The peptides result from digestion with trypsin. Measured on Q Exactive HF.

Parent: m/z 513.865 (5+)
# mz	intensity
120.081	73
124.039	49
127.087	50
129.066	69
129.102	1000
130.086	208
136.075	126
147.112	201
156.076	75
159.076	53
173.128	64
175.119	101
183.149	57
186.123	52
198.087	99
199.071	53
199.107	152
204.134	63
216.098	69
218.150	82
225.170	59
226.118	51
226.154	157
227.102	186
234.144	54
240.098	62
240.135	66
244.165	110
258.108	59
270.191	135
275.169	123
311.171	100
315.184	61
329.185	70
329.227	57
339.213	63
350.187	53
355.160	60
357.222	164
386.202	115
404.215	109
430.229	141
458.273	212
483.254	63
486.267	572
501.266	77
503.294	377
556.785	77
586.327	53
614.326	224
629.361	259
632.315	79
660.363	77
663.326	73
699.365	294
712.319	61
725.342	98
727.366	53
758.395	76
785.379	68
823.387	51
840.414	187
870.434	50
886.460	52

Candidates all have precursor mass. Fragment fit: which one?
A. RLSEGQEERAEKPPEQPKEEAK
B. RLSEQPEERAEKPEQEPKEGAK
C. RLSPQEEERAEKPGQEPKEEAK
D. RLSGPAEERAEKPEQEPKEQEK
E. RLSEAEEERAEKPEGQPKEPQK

B fits best.

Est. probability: 99%
Interpreted peaks: b2-NH3 2+ = 127.087, y1-H2O = 129.102, y1-NH3 = 130.086, y1 = 147.112, y2 = 218.150, int(EGA-H2O) = 240.098, int(EGA) = 258.108, b2 = 270.191, y3 = 275.169, y6 2+ = 315.184, a3 = 329.227, b3-H2O = 339.213, int(EQP) = 355.160, b3 = 357.222, y4-H2O = 386.202, y4 = 404.215, a4 = 458.273, int(KPEQ) = 483.254, b4 = 486.267, y10 2+ = 556.785, a5 = 586.327, b5 = 614.326, y6 = 629.361, b11 2+ = 663.326, b12 2+ = 727.366, y7 = 758.395, b7-NH3 = 823.387, b7 = 840.414, y8 = 886.460